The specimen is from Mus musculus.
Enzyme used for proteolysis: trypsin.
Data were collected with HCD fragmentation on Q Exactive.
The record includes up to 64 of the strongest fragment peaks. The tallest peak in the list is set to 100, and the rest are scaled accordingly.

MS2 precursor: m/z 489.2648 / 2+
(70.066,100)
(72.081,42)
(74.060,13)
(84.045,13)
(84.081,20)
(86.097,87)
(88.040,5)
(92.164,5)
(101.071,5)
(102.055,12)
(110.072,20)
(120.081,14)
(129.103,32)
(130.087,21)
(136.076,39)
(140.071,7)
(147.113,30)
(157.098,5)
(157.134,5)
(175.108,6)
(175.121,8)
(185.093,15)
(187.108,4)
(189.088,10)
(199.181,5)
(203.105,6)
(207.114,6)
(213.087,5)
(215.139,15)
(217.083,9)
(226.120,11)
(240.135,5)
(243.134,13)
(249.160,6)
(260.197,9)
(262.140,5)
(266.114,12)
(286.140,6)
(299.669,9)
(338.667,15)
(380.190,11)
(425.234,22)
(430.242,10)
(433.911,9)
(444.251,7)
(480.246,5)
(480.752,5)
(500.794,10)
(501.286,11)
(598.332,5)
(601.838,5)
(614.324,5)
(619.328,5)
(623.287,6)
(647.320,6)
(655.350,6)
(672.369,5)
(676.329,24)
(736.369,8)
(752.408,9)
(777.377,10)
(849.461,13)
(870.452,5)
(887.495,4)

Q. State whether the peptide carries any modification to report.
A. None.

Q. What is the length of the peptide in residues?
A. 11 residues in total.

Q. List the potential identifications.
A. APGPGPPSAAR
How sure: 85%
Next best: AGPPGPPSAAR (15%)

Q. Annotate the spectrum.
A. immonium P 70.066; b3 226.120; y5 501.286; b5 380.190; y8 752.408; y6(2+) 299.669; y1 175.121; y7 655.350; parent-NH3(2+) 480.752; y6 598.332

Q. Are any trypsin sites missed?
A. None.

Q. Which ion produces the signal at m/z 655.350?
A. Assignment for m/z 655.350: y7, i.e. the last 7 residues (GPPSAAR), charge 1+.

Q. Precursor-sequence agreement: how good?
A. theoretical_mz=489.2618; error=+6.2 ppm.

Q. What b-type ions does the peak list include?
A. b3 and b5.